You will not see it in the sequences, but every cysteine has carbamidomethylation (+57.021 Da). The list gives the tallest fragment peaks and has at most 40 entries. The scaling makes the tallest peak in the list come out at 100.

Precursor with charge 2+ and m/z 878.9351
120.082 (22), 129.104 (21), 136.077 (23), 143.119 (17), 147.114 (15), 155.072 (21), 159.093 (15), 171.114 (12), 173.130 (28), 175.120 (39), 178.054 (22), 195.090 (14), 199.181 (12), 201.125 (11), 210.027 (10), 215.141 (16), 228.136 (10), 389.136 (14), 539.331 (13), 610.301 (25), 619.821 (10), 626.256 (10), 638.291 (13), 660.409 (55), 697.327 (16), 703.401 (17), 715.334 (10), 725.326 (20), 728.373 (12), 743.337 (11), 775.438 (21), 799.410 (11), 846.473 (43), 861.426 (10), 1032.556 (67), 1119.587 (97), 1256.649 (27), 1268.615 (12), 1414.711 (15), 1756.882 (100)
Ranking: {"GLGDTGHSWADALSTIR": 0.99}
Mods: none; Chemical formula: C75H117N23O26; Share of listed intensity explained: 71%; Backbone bonds with an ion: 10 of 16; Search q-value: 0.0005; Source protein: Acyl-protein thioesterase 2 (LYPLA2, O95372); Location: 32-48
Assigned peaks: 143.119 = a2 | 159.093 = W immonium | 171.114 = b2 | 173.130 = int. LS-CO | 175.120 = y1 | 195.090 = int. GH | 201.125 = int. LS | 215.141 = int. TI | 228.136 = b3 | 610.301 = a7 | 619.821 = y11-H2O++ | 638.291 = b7 | 660.409 = y6 | 697.327 = a8 | 725.326 = b8 | 775.438 = y7 | 846.473 = y8 | 1032.556 = y9 | 1119.587 = y10 | 1256.649 = y11 | 1414.711 = y13 | 1756.882 = prec

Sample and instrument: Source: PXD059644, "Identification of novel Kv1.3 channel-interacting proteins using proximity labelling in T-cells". The sample analysed here came from Homo sapiens. Sample details: strain: Jurkat clone E6-1; material: cells; medium: RPMI-1640 with 10% FBS. Peptides were generated by digestion with trypsin. Mass spectrometer used: Q Exactive. Charge deconvolution was applied to those fragments whose charge was readable.